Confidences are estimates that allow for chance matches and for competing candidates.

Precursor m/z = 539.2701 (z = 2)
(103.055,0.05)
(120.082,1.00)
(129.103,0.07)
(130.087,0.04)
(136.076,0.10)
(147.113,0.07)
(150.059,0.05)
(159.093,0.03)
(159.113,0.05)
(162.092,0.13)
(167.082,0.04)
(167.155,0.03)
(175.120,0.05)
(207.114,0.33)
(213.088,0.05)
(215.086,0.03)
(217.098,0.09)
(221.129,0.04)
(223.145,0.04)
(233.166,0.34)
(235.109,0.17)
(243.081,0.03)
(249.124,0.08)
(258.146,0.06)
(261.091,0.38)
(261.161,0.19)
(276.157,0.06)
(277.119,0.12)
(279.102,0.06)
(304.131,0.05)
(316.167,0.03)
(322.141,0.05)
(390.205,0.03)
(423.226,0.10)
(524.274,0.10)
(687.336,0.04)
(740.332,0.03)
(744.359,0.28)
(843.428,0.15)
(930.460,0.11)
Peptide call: FSVGYTFEK
P(correct): 0.99
Modifications: none | Formula: C52H72N10O15 | Theoretical neutral mass: 1076.5179 Da | Mass error: +7.2 ppm | Explained intensity: 66% | Backbone bonds with an ion: 8 of 8 | From protein: UDP-glucuronosyltransferase 2B15 (UGT2B15, P54855) | Order not fixed by the main ion series: none
Fragment ions:
m/z 147.113: y1
m/z 276.157: y2
m/z 423.226: y3
m/z 524.274: y4
m/z 687.336: y5
m/z 744.359: y6
m/z 843.428: y7
m/z 930.460: y8
m/z 235.109: b2
m/z 129.103: y1-18
m/z 130.087: y1-17
m/z 258.146: y2-18
m/z 217.098: b2-18
m/z 316.167: b3-18
m/z 207.114: a2
m/z 221.129: int(TF-28)
m/z 249.124: int(TF)
m/z 277.119: int(FE)
m/z 304.131: int(GYT-18)
m/z 322.141: int(GYT)
m/z 120.082: Imm-F
m/z 136.076: Imm-Y

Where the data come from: The sample originates from Homo sapiens. Digestion was done with trypsin. The technique used to fragment the peptides was HCD.